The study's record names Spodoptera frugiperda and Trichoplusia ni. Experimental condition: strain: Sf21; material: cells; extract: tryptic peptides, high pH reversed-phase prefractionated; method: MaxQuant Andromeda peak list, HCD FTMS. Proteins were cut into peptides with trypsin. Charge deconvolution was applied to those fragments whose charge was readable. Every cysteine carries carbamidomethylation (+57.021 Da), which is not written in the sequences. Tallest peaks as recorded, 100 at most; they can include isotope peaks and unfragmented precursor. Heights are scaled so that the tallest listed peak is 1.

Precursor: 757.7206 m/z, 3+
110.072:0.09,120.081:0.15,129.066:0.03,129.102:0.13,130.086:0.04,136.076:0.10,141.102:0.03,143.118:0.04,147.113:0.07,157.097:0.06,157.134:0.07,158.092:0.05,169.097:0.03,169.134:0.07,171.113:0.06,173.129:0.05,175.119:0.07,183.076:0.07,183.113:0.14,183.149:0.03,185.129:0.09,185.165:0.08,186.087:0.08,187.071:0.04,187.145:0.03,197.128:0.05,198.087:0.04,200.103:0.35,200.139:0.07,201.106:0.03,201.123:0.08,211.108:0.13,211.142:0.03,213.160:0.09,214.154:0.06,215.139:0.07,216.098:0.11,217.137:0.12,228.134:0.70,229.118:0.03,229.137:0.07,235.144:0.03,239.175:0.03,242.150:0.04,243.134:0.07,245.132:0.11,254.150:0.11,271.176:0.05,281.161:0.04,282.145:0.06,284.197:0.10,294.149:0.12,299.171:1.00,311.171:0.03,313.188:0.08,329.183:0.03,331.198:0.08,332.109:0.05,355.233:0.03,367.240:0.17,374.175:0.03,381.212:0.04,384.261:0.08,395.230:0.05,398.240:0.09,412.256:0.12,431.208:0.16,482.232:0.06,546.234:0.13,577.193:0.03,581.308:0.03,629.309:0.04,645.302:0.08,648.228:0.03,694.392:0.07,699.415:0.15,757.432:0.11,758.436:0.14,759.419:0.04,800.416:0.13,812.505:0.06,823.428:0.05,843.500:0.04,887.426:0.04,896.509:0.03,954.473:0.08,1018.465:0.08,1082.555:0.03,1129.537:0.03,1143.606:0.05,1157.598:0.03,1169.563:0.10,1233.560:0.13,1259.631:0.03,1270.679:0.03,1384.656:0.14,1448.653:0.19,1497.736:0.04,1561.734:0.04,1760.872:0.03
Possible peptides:
* LNALVAQISQSQMELVDHM(+15.99)K (0.99)
Modifications: oxidation on M19; Calculated mass: 2270.1399 Da; Precursor error: +0.0 ppm; Backbone bonds with an ion: 13 of 19; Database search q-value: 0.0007; Order not fixed by the main ion series: L1-N2, V5-Q7, S9-Q10, S11-Q12, E14-L15
Fragment annotation: 147.113 is y1; 294.149 is y2; 431.208 is y3; 546.234 is y4; 645.302 is y5; 887.426 is y7; 1018.465 is y8; 1233.560 is y10; 1448.653 is y12; 1561.734 is y13; 228.134 is b2; 299.171 is b3; 412.256 is b4; 129.102 is y1-H2O; 130.086 is y1-NH3; 482.232 is y4-CH4SO; 581.308 is y5-CH4SO; 694.392 is y6-CH4SO; 823.428 is y7-CH4SO; 954.473 is y8-CH4SO; 1169.563 is y10-CH4SO; 1384.656 is y12-CH4SO; 1497.736 is y13-CH4SO; 211.108 is b2-NH3; 281.161 is b3-H2O; 282.145 is b3-NH3; 395.230 is b4-NH3; 200.139 is a2; 271.176 is a3; 384.261 is a4; 284.197 is int. ALV; 311.171 is int. QIS-H2O; 313.188 is int. AQI; 329.183 is int. QIS; 355.233 is int. ALVA; 374.175 is int. MEL; 398.240 is int. NALV; 110.072 is imm(H); 229.137 is b2 iso1